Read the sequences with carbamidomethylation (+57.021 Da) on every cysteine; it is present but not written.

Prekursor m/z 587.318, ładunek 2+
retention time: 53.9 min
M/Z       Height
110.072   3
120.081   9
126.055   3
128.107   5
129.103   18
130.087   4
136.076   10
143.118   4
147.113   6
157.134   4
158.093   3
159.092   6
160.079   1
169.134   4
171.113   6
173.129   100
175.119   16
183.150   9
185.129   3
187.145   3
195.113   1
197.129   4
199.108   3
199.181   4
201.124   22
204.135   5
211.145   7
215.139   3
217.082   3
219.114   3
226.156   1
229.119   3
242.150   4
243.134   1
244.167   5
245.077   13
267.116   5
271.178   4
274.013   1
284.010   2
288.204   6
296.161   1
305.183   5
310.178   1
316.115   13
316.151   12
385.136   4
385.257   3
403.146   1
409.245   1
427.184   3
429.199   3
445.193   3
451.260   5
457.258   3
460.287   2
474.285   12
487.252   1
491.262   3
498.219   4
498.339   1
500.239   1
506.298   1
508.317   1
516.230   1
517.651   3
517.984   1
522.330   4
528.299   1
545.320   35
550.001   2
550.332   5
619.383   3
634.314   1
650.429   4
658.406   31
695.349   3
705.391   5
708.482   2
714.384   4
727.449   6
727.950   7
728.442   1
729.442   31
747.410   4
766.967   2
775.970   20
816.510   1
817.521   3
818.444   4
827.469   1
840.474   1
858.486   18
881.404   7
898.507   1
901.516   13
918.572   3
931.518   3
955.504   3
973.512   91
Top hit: SIDEAIAWLR
Confidence in the match: firm, 99%
Intensity explained: 61%; Source protein: Protein FAM167A (FAM167A, Q96KS9)
Identified fragments:
173.129,a(2)
973.512,y(8)
545.320,y(4)
658.406,y(5)
729.442,y(6)
201.124,b(2)
858.486,y(7)
175.119,y(1)
316.115,internal DEA
245.077,internal DE
316.151,b(3)
474.285,y(3)
159.092,imm(W)
288.204,y(2)
498.219,b(5)-H2O
271.178,y(2)-NH3
157.134,internal AI-CO
955.504,y(8)-H2O
185.129,internal AI
217.082,internal DE-CO
229.119,internal ID
427.184,b(4)-H2O
457.258,y(3)-NH3
429.199,internal IDEA
158.093,y(1)-NH3
445.193,b(4)
516.230,b(5)
528.299,y(4)-NH3
840.474,y(7)-H2O
Probable co-eluting peptide: LPPPTILKPVTLWTGK/3 at m/z 587.70, with y(1) 147.113, y(2) 204.135, b(2) 211.145, y(3) 305.183, y(4) 491.262, b(5) 506.298, b(6) 619.383, y(6) 705.391, y(8) 901.516

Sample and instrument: Organism(s): Homo sapiens. Ion dissociation was performed by HCD.